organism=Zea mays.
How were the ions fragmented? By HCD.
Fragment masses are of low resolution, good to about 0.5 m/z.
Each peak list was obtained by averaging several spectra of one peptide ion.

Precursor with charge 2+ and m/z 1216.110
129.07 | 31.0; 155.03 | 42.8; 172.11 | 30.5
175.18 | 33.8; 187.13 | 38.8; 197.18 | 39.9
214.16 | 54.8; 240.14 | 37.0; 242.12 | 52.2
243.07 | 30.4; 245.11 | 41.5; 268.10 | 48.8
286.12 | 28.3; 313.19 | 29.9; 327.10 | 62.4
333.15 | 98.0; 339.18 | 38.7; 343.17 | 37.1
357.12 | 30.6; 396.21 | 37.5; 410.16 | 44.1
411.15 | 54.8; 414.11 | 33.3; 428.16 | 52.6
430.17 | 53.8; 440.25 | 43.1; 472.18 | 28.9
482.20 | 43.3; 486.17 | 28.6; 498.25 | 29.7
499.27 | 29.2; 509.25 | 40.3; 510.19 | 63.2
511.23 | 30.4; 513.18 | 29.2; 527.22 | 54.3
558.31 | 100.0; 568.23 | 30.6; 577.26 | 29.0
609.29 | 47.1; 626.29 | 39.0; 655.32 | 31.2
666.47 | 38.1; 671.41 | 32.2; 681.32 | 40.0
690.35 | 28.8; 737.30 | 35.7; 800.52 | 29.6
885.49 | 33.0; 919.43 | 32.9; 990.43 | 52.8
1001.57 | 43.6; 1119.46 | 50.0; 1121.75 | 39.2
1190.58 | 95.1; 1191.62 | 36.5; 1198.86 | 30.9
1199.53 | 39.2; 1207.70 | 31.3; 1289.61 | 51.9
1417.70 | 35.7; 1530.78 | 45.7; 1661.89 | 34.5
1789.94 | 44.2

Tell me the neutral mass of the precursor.
The value is 2430.205 Da, the product of (m/z − 1.00728) and 2.

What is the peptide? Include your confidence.
QIADVVGAM[+15.9949]LQVAEATQLEDGTR - 0.99

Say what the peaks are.
175.18 is y_1 | 214.16 is a_2 | 242.12 is b_2 | 313.19 is b_3 | 333.15 is y_3 | 410.16 is b_4-H2O | 411.15 is b_4-NH3 | 428.16 is b_4 | 509.25 is b_5-H2O | 510.19 is b_5-NH3 | 527.22 is b_5 | 577.26 is y_5 | 609.29 is b_6-NH3 | 626.29 is b_6 | 655.32 is a_7 | 690.35 is y_6 | 737.30 is b_8-NH3 | 919.43 is y_8 | 990.43 is y_9 | 1119.46 is y_10 | 1190.58 is y_11 | 1191.62 is y_11 13C | 1289.61 is y_12 | 1417.70 is y_13 | 1530.78 is y_14

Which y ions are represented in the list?
y1, y3, y5, y6, y8, y9, y10, y11, y12, y13 and y14.

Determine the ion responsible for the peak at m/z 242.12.
At m/z 242.12: b_2, corresponding to the first 2 residues (QI), charge 1+.